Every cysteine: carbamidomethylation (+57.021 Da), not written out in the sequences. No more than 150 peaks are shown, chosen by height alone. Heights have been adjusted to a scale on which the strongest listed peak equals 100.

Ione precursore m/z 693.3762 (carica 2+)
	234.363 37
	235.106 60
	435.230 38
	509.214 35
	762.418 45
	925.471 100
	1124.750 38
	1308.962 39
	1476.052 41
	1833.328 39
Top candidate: SFLLYVLDYPR - 85%
Monoisotopic mass: 1384.7391 Da
Precursor error: -0.9 ppm
Share of listed intensity explained: 52%
Protein: Gliding motility-associated C-terminal domain-containing protein (SAMN05444388_102510, A0A1M5JFP3)
Protein's organism: Flavobacterium johnsoniae
Measured neutral mass: 1384.738 Da
Peptide ends: one end was not made by the enzyme
Labelled peaks: 435.230 y3+, 762.418 y6+, 925.471 y7+, 235.106 b2+

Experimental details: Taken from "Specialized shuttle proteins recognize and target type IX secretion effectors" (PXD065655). This sample is of Flavobacterium johnsoniae origin. Conditions of this sample: strain: CJ1827 (streptomycin-resistant derivative of ATCC 17061); material: cell lysate; medium: Casitone Yeast Extract (CYE); extract: anti-GFP co-immunoprecipitation after DSSO cross-linking. Enzyme used for proteolysis: trypsin. The instrument used was Q Exactive Plus. The peak lists were processed by MaxQuant, which moves fragments of known charge to their 1+ m/z.